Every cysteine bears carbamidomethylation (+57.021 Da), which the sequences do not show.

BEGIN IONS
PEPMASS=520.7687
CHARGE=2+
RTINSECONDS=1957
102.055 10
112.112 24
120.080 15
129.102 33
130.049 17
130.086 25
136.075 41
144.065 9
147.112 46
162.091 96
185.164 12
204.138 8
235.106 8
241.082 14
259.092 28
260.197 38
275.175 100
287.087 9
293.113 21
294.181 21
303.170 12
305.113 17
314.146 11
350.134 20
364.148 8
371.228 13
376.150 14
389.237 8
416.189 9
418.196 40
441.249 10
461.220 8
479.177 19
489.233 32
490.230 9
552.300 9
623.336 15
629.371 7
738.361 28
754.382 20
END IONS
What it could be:
1) [Delta:H(2)C(2)]-LYDAYELK, strong
PTMs: an acetaldehyde adduct on the N-terminus; Monoisotopic mass: 1039.5226 Da; Share of listed intensity explained: 62%; Bond coverage: 6 of 7; Protein: Annexin A5 (Anxa5, P48036); Precursor neutral mass: 1039.523 Da; Order not fixed by the main ion series: L1-Y2
What each peak is: 147.112 (y1), 260.197 (y2), 389.237 (y3), 552.300 (y4), 623.336 (y5), 738.361 (y6), 303.170 (b2), 418.196 (b3), 489.233 (b4), 129.102 (y1-18), 130.086 (y1-17), 371.228 (y3-18), 112.112 (a1), 275.175 (a2), 235.106 (AY internal), 293.113 (YE internal), 350.134 (YDA internal), 364.148 (AYE internal), 479.177 (DAYE internal), 102.055 (Imm-E), 136.075 (Imm-Y)

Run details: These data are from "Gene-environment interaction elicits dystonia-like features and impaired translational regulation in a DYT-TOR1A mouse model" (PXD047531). Taxonomy: Mus musculus. The protein sample was treated with trypsin for digestion. Acquisition details: instrument Orbitrap Fusion, fragmentation HCD.